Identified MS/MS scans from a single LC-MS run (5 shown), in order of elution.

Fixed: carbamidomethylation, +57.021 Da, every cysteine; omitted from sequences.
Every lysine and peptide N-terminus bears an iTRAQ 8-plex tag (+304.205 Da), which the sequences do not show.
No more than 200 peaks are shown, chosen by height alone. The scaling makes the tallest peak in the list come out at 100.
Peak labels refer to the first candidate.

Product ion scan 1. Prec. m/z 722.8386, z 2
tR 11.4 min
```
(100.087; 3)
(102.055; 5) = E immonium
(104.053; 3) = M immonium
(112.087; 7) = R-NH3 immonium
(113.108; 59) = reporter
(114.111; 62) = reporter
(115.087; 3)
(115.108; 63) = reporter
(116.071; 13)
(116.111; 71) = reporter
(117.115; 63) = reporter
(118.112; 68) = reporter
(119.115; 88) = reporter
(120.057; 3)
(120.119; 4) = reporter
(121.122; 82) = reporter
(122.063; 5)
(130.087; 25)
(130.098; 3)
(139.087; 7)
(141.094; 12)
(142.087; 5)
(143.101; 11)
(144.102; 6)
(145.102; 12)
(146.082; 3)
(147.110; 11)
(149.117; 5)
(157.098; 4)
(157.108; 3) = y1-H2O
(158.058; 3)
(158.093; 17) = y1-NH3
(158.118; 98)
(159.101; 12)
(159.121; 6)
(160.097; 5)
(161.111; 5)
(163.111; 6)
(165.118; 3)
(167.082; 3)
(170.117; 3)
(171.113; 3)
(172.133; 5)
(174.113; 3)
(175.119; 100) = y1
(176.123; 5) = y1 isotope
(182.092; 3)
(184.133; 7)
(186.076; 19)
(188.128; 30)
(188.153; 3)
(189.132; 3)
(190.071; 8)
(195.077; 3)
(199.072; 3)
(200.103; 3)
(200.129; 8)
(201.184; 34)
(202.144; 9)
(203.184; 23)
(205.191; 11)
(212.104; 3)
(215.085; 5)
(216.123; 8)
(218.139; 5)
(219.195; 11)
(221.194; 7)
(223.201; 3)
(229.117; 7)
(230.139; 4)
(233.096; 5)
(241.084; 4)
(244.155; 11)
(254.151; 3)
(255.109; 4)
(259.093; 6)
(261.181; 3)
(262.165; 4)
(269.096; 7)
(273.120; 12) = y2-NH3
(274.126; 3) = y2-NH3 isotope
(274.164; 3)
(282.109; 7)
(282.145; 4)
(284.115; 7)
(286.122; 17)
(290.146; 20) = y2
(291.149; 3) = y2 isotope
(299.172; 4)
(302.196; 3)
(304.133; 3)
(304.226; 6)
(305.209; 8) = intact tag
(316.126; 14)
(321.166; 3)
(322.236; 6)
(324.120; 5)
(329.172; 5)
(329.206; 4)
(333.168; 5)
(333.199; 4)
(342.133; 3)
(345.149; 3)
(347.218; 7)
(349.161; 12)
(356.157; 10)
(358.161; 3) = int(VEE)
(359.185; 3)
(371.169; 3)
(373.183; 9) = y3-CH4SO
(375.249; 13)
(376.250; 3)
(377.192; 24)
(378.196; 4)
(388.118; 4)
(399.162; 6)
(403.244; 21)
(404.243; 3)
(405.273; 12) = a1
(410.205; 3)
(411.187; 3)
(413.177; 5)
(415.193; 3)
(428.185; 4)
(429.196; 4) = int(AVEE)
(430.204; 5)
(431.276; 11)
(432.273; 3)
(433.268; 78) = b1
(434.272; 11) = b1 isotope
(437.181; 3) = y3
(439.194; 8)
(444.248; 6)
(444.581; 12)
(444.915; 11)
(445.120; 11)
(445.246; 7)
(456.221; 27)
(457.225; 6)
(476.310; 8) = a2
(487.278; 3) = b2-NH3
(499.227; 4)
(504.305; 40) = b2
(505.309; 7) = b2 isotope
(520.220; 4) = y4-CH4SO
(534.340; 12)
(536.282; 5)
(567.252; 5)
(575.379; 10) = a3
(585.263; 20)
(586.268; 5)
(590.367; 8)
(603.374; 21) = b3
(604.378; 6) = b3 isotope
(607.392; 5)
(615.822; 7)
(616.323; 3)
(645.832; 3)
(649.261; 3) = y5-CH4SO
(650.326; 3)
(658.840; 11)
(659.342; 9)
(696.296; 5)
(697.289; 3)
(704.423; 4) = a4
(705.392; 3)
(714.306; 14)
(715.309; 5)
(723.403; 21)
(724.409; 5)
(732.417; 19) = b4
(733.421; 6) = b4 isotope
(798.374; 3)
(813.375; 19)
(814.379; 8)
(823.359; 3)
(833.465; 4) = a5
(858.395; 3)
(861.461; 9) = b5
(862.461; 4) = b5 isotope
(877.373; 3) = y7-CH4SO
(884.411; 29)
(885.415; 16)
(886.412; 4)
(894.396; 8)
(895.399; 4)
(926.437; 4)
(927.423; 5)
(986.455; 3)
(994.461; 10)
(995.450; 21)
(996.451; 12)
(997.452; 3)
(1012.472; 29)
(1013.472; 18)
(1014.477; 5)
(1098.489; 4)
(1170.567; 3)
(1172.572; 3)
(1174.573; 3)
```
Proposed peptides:
1) QAVEEM(ox)M(ox)DR, probability 0.99
Monoisotopic mass: 1443.6641 Da
Observed mass: 1443.663 Da
Order taken from the database: none

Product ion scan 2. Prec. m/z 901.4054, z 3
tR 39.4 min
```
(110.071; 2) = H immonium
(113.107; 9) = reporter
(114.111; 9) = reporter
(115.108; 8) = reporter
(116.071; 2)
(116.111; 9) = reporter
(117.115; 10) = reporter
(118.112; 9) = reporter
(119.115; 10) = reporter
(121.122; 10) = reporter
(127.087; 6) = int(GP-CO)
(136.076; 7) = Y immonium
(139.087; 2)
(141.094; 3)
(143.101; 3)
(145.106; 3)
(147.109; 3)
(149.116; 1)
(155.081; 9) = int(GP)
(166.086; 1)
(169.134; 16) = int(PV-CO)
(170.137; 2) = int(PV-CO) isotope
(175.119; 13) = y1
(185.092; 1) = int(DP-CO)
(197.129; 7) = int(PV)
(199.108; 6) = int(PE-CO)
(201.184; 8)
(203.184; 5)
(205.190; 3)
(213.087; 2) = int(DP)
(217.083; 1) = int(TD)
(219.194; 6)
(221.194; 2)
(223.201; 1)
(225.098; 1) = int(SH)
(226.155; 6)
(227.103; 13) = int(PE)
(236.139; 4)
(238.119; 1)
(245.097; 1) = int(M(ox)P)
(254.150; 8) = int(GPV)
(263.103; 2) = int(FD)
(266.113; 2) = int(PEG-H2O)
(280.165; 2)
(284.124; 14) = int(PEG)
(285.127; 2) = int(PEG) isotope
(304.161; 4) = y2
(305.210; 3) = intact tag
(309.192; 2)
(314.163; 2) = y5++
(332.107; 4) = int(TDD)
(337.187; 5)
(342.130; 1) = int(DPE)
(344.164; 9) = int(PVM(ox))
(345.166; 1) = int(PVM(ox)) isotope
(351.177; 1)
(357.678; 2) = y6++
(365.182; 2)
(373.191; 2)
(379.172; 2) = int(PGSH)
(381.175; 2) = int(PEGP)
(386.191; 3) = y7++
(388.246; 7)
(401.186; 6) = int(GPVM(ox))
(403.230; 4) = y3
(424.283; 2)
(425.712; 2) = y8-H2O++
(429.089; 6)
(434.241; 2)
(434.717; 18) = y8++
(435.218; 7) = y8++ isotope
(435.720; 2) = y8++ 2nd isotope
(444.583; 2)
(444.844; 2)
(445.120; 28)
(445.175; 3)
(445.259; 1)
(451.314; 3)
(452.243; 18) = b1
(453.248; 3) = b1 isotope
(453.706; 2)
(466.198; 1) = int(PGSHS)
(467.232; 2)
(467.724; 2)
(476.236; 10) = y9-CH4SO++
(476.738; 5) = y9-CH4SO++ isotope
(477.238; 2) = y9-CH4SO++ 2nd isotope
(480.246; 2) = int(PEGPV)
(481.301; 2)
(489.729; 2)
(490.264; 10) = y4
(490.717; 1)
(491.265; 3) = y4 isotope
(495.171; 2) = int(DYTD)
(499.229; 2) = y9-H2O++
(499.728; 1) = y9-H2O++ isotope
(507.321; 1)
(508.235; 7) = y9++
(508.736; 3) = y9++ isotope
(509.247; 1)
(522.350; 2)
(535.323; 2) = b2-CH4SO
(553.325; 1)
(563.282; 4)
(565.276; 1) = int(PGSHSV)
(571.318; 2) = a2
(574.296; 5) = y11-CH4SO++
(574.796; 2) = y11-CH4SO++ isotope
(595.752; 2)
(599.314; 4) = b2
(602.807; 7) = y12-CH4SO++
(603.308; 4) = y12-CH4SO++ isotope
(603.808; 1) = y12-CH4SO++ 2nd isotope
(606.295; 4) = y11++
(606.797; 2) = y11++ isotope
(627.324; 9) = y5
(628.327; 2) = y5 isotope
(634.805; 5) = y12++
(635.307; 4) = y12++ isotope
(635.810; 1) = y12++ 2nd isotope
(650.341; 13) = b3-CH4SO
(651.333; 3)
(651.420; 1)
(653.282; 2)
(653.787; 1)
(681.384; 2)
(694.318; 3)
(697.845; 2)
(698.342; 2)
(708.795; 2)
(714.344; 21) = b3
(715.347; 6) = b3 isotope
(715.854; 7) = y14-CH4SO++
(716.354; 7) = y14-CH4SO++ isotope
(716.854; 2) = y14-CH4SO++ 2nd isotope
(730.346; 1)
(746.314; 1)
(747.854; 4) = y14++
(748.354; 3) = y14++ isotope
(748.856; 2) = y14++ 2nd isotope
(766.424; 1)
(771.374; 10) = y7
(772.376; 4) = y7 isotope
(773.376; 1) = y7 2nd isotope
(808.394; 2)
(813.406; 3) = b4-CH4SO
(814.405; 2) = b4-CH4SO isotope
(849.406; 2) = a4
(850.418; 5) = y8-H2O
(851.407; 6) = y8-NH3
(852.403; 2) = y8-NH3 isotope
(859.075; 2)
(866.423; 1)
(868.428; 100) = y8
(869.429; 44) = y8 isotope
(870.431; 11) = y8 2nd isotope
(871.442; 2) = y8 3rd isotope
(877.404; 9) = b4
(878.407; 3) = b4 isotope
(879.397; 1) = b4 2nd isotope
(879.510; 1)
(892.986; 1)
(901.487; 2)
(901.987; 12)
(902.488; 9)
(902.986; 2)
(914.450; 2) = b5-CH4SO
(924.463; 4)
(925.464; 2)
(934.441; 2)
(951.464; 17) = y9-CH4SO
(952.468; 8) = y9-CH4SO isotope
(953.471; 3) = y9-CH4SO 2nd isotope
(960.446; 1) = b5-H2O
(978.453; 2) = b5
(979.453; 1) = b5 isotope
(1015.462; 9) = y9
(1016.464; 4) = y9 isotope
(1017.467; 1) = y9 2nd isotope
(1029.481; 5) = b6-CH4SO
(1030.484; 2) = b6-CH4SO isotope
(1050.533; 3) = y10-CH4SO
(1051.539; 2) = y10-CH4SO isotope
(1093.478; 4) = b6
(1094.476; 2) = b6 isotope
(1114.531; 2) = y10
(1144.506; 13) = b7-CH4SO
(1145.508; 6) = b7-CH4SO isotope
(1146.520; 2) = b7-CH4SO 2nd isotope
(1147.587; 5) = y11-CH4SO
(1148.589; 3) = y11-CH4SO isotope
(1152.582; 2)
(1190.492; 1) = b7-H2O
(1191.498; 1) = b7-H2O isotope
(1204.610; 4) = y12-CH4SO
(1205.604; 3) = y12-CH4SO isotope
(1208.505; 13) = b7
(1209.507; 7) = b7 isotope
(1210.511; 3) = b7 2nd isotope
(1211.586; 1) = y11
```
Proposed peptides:
1) M(ox)FDYTDDPEGPVM(ox)PGSHSVER, probability 0.99
Monoisotopic mass: 2701.1943 Da
Observed mass: 2701.194 Da
Order taken from the database: P8-E9

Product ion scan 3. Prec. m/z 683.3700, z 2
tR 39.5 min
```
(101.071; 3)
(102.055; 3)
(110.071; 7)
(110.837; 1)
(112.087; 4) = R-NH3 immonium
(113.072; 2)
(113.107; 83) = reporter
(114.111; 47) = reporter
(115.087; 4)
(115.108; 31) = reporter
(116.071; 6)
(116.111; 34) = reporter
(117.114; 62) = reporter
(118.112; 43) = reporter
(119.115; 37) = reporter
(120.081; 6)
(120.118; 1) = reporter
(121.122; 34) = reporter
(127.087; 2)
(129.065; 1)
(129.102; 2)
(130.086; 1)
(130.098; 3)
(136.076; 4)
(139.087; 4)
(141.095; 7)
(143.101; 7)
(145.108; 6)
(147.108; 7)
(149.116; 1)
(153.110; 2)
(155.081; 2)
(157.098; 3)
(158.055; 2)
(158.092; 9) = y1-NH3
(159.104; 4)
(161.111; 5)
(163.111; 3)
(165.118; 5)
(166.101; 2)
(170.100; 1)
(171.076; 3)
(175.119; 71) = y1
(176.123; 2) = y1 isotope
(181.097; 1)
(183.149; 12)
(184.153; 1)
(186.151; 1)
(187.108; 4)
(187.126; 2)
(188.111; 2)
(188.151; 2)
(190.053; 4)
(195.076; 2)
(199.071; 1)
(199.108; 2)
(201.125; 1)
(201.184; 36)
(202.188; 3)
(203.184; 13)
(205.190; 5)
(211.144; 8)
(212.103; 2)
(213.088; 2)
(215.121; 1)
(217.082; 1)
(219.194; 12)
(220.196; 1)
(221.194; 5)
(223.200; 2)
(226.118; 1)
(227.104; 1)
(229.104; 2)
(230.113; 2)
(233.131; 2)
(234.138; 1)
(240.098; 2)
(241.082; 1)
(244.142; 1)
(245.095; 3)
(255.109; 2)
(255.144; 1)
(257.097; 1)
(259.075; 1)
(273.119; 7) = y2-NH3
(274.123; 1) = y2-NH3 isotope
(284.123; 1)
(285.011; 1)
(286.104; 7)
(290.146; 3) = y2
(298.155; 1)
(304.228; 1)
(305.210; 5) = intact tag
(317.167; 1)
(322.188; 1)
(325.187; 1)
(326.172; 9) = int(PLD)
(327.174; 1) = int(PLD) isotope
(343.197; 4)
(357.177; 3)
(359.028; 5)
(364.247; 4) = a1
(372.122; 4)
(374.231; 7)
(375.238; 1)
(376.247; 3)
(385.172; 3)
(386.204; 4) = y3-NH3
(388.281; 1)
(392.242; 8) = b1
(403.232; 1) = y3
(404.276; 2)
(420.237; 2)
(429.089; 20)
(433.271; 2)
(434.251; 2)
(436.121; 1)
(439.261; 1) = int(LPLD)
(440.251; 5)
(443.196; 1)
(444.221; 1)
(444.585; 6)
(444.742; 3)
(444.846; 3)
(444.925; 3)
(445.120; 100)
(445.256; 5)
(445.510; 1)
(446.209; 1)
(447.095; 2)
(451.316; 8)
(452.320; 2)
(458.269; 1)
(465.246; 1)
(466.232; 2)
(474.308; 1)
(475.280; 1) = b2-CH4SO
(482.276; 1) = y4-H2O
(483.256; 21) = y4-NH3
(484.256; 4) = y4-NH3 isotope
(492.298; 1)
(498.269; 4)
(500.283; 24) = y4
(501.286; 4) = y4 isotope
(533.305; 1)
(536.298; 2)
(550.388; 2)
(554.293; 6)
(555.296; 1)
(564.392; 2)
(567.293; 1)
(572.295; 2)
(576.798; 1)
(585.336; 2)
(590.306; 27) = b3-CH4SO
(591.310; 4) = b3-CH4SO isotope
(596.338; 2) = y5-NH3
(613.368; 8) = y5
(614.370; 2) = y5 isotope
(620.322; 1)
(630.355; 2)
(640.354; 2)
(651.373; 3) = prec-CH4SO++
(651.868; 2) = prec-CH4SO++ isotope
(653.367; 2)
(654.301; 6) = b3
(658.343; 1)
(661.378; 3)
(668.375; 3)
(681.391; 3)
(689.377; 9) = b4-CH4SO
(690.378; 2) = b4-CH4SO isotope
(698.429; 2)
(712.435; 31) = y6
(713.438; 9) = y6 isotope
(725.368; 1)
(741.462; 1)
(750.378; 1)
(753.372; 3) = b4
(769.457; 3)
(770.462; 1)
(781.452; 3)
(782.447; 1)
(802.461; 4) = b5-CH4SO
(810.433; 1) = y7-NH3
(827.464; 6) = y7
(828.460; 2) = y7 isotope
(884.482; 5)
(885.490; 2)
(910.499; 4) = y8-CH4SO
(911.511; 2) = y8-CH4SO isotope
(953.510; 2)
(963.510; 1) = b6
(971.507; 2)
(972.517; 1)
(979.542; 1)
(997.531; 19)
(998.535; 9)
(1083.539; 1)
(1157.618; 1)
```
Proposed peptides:
1) SM(ox)DVLPLDR, probability 0.99
Monoisotopic mass: 1364.7277 Da
Observed mass: 1364.725 Da
Order taken from the database: none

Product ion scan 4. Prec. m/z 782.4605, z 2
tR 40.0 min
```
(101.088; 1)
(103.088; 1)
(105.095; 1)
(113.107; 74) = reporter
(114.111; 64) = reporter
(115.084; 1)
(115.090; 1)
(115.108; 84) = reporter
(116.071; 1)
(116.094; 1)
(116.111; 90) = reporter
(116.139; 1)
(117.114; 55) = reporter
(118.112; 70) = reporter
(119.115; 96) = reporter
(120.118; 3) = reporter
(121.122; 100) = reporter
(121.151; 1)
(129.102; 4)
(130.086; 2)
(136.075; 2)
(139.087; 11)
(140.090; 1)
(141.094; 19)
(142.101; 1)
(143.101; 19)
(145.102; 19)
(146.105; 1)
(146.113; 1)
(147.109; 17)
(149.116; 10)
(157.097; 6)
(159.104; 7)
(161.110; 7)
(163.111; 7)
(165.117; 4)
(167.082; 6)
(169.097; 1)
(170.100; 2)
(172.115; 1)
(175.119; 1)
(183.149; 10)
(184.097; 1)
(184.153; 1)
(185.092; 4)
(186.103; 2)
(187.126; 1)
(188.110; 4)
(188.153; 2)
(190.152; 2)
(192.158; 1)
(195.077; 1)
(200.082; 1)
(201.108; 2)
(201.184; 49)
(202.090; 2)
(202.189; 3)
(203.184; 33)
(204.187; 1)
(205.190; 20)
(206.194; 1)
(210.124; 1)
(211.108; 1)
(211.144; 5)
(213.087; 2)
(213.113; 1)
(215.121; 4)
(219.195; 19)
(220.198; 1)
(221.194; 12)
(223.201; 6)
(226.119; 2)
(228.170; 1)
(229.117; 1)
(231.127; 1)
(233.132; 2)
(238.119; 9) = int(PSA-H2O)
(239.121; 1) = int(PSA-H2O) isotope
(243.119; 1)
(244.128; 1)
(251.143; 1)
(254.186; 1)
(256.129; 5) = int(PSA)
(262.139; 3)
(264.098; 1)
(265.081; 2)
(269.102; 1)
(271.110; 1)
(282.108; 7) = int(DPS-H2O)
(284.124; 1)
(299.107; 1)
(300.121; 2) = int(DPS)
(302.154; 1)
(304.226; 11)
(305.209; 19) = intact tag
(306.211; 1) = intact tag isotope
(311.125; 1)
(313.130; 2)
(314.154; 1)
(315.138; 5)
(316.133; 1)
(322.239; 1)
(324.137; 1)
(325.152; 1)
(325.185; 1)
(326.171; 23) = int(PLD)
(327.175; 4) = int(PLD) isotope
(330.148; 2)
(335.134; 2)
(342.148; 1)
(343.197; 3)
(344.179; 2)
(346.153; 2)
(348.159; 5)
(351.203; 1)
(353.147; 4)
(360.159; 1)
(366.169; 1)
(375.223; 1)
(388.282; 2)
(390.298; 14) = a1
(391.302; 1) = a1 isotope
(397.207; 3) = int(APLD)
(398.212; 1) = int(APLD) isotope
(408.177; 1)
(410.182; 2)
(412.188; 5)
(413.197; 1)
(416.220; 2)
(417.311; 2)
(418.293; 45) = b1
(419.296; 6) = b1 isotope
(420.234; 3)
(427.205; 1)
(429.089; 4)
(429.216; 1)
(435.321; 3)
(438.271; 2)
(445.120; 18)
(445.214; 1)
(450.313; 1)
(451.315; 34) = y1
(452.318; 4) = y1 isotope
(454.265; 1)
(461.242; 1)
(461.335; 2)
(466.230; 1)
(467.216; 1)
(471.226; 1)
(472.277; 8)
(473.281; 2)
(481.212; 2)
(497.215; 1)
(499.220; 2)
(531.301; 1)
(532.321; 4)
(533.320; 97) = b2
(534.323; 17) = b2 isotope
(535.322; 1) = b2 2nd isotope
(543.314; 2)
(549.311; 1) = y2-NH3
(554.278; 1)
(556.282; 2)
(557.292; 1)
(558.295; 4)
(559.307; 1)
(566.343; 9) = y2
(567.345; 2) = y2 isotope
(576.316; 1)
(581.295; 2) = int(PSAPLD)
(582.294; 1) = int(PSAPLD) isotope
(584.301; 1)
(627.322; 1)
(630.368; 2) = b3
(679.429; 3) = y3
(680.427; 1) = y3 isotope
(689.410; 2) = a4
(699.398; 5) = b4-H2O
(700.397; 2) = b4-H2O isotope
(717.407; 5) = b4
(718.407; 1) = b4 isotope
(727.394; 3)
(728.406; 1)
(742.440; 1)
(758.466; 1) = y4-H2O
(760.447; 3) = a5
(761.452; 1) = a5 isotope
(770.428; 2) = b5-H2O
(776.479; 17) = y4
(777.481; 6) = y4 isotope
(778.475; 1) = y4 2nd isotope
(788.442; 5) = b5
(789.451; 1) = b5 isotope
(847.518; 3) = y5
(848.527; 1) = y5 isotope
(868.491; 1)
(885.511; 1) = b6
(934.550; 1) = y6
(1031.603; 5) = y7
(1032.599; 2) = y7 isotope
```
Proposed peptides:
1) IDPSAPLDK, probability 0.99
Monoisotopic mass: 1562.9129 Da
Observed mass: 1562.906 Da
Order taken from the database: none

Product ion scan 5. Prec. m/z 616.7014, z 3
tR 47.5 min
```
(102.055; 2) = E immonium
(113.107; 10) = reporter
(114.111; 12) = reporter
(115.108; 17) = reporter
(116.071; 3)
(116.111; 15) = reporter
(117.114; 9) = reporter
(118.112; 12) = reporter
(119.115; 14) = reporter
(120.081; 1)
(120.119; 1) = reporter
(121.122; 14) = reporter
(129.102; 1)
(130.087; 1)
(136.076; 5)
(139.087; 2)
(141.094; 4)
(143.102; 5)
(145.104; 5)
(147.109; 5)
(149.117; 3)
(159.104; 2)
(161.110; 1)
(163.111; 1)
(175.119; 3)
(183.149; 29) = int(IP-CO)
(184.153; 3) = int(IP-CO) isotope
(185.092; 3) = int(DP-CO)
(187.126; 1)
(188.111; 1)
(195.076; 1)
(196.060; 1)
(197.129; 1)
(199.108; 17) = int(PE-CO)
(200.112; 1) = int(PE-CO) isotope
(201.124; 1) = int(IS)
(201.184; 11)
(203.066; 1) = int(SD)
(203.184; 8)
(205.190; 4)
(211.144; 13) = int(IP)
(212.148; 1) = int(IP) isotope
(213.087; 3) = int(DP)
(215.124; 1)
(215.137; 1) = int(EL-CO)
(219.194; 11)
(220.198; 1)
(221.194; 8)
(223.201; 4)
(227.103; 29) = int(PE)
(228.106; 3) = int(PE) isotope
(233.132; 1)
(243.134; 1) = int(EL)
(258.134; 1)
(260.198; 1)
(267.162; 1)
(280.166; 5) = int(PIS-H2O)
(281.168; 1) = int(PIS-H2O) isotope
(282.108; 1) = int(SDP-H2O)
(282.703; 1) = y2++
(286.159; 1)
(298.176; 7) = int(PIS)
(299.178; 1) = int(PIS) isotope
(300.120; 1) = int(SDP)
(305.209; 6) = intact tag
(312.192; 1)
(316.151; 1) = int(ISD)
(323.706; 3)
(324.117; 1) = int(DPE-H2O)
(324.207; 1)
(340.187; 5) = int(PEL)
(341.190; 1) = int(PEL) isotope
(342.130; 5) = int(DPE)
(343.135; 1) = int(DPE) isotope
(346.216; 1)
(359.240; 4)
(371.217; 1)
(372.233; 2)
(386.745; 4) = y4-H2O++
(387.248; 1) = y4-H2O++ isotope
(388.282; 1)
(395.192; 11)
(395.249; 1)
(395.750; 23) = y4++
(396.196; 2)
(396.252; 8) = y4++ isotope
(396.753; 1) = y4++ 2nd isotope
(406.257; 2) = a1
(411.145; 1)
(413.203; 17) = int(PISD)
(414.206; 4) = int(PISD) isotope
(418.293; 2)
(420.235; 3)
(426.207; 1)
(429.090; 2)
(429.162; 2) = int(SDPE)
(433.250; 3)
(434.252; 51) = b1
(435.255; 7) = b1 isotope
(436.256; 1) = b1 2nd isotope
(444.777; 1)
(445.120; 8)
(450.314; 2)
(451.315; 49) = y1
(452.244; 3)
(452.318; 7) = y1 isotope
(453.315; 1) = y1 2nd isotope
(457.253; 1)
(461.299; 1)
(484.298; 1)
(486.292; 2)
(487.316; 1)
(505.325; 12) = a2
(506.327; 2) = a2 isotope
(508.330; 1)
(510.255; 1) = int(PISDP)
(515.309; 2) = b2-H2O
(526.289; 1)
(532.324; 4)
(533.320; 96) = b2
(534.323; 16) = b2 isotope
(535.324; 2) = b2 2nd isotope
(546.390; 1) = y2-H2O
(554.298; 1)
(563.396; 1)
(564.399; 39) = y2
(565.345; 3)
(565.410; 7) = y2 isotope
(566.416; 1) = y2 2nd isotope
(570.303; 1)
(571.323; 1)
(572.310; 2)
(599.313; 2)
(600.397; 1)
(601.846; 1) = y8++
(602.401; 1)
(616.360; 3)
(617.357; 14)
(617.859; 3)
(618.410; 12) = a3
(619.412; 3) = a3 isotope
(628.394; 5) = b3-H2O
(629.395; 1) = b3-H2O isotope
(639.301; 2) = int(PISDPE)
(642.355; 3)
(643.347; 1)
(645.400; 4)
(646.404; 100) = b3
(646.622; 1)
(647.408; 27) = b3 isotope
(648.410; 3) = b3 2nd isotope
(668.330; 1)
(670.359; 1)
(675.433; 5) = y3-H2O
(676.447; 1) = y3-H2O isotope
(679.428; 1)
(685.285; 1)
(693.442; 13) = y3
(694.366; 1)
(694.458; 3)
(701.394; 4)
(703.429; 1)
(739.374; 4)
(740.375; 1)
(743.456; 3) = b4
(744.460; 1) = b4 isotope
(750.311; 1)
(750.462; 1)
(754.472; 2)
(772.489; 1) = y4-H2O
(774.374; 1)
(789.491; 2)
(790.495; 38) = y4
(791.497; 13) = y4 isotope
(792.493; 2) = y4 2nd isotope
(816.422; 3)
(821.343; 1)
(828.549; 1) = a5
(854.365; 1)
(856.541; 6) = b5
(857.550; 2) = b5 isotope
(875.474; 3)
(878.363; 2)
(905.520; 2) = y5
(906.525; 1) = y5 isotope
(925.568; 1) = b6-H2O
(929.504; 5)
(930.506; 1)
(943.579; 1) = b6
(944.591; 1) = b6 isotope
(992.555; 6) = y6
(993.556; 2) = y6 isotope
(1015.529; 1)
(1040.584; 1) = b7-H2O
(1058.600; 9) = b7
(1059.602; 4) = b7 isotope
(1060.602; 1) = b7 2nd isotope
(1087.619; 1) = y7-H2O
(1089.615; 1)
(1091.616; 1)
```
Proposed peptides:
1) EVIPISDPELK, probability 0.99
Monoisotopic mass: 1847.0865 Da
Observed mass: 1847.082 Da
Order taken from the database: none

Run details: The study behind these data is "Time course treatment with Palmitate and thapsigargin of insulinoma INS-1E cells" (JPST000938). Species: Rattus rattus. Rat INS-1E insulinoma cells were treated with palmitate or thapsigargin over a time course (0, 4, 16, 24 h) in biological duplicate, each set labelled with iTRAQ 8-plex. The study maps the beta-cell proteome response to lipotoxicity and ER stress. Conditions of this sample: material: INS-1E insulinoma cells; strain: INS-1E. Proteins were proteolysed with trypsin. Which instrument and fragmentation? LTQ Orbitrap Velos and HCD.